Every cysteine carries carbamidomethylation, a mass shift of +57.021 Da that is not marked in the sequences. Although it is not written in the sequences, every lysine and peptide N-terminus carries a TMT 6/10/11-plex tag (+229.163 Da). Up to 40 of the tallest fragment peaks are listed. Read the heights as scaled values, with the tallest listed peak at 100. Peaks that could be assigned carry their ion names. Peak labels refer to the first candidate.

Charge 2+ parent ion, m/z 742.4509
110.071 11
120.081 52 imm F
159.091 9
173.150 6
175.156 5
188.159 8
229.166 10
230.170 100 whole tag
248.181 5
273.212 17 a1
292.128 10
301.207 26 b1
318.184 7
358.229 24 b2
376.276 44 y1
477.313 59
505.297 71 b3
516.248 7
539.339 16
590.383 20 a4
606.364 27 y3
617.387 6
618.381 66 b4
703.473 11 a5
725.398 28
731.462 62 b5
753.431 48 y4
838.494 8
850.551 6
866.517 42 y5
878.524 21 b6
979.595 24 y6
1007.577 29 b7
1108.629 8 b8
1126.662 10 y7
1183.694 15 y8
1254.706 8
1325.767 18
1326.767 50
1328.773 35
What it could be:
1. AGFLLFETK - 0.99
Calculated mass: 1482.8852 Da | Share of listed intensity explained: 70% | Bond coverage: 8 of 8 | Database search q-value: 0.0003 | Protein's organism: Homo sapiens | Observed mass: 1482.887 Da | Peptide ends: one end was not made by the enzyme | Residues whose order the peaks leave open: none

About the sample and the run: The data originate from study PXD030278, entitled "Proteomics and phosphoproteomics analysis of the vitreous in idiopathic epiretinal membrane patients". The sample originates from Homo sapiens. The peptides come from proteins digested with trypsin. The instrument in this experiment was Orbitrap Exploris 480; ions were fragmented by HCD.